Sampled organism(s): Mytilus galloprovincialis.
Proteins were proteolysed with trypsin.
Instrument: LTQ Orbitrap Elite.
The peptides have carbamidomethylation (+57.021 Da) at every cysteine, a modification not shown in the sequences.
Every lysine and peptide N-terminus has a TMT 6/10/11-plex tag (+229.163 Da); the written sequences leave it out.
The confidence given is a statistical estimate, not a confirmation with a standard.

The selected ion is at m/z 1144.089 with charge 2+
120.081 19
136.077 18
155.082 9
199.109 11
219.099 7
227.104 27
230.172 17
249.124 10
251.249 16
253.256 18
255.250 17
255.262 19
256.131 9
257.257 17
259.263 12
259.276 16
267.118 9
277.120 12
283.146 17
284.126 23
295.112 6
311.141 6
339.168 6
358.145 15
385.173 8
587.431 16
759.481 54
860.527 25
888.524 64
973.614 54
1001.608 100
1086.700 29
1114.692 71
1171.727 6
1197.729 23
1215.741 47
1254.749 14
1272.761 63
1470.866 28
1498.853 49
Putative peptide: KGDEIITGPEMYFEAE (fairly high)
Modifications: only the fixed ones
Share of listed intensity explained: 87%
Bond coverage: 9 of 15
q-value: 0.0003
Protein match: Hemicentin (MGAL_10B047027, A0A8B6FU41)
Neutral mass: 2286.163 Da
Residues whose order the peaks leave open: G2-D3, P9-E10, M11-E14, A15-E16
Peaks accounted for:
- 120.081: imm. F
- 136.077: imm. Y
- 155.082: internal GP
- 199.109: internal PE-CO
- 219.099: y2
- 227.104: internal PE
- 230.172: whole tag
- 249.124: internal FE-CO
- 256.131: internal TGP
- 267.118: internal MY-CO
- 277.120: internal FE
- 283.146: internal YF-CO
- 284.126: internal GPE
- 295.112: internal MY
- 311.141: internal YF
- 358.145: internal PEM
- 385.173: internal TGPE
- 587.431: b1
- 759.481: b3
- 860.527: a4
- 888.524: b4
- 973.614: a5
- 1001.608: b5
- 1086.700: a6
- 1114.692: b6
- 1197.729: b7-H2O
- 1215.741: b7
- 1254.749: b8-H2O
- 1272.761: b8
- 1470.866: a10
- 1498.853: b10